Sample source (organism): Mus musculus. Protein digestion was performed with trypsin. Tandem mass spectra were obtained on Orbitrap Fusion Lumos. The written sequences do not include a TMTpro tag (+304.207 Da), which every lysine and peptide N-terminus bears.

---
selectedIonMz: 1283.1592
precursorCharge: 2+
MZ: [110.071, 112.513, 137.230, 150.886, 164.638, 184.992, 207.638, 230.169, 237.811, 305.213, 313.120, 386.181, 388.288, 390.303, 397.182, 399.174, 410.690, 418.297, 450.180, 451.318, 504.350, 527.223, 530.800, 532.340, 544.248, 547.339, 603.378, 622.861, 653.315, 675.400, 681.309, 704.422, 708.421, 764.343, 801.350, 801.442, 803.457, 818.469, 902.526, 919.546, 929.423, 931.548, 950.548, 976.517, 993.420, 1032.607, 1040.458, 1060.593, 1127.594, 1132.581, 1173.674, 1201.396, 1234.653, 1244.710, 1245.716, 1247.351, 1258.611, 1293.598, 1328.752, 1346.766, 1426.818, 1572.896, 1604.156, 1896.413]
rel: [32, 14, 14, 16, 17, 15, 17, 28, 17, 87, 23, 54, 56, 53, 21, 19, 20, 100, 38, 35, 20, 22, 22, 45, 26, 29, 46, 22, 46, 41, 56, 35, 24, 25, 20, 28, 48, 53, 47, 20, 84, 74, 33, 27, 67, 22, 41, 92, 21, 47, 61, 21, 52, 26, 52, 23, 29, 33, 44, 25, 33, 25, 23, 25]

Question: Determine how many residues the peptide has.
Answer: Peptide length = 20 residues.

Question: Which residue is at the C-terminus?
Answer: Phenylalanine, symbol F.

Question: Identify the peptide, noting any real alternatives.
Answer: LNATNIELATVQPGQNFHM(ox)F 0.98

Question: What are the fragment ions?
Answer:
110.071 imm(H)
305.213 cleaved tag
313.120 y_2
386.181 y_3-CH4SO
390.303 a_1
397.182 PGQN internal
399.174 NFH internal
418.297 b_1
450.180 y_3
504.350 a_2
532.340 b_2
544.248 PGQNF internal
603.378 b_3
681.309 PGQNFH internal
704.422 b_4
801.442 b_5-NH3
818.469 b_5
929.423 y_8-CH4SO
931.548 b_6
993.420 y_8
1060.593 b_7
1173.674 b_8
1244.710 b_9
1328.752 b_10-NH3
1426.818 b_11-H2O
1572.896 b_12

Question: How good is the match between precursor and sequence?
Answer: The deviation from the calculated m/z of 1283.1582 is +0.8 ppm.